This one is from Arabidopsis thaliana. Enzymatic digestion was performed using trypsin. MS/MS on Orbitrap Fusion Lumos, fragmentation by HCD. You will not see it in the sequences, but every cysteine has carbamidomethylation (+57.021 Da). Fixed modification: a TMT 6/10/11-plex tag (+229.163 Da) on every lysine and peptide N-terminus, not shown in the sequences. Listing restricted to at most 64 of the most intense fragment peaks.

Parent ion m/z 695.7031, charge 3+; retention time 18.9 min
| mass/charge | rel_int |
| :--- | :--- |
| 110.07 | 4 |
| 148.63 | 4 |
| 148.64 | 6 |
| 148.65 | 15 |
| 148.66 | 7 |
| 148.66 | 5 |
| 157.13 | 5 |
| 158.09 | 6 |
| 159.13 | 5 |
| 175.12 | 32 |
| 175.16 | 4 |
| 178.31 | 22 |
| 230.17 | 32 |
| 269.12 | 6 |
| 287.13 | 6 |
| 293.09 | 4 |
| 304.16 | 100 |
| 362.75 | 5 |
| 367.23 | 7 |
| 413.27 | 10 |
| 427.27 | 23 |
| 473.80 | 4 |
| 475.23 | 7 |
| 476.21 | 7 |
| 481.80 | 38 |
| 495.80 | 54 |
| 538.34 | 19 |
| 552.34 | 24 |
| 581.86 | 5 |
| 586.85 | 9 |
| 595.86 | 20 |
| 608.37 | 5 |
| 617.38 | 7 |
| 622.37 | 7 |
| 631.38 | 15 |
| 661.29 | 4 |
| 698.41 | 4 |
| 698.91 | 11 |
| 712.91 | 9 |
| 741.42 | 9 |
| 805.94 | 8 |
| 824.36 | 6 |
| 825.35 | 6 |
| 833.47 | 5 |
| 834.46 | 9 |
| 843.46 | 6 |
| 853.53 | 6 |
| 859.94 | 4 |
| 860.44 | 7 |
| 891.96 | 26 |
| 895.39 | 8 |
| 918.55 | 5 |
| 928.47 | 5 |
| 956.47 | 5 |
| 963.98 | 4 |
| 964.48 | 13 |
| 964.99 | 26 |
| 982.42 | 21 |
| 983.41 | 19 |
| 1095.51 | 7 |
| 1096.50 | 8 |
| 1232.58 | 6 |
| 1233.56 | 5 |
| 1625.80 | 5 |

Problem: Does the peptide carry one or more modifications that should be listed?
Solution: None.

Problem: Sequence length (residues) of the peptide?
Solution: Number of residues: 14.

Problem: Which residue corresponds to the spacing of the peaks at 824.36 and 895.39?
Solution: The gap is 71.03, which matches alanine (A), residue mass 71.04.

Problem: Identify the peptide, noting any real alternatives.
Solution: HKEHISAYGEGNER
Posterior probability: 99%
Could also be: none

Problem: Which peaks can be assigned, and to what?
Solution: 304.16 (y2), 495.80 (b4^2), 175.12 (y1), 230.17 (intact tag), 552.34 (b5^2), 427.27 (b3^2), 982.42 (y9), 595.86 (b6^2), 631.38 (b7^2), 712.91 (b8^2), 741.42 (b9^2), 586.85 (b6-18^2), 834.46 (b11^2), 895.39 (y8), 805.94 (b10^2), 860.44 (y13^2 iso1), 367.23 (b1), 475.23 (y4), 1095.51 (y10), 622.37 (b7-18^2), 287.13 (y2-17), 1232.58 (y11), 853.53 (b3), 158.09 (y1-17), 824.36 (y7), 362.75 (b2^2), 110.07 (immonium H), 661.29 (y6), 859.94 (y13^2)

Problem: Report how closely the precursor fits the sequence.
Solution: Error +3.3 ppm vs. calculated m/z 695.7008.

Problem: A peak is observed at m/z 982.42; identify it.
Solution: m/z 982.42, ion y9, the last 9 residues (SAYGEGNER), charge 1+.

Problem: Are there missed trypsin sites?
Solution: Missed cleavage count: 1; located after K2.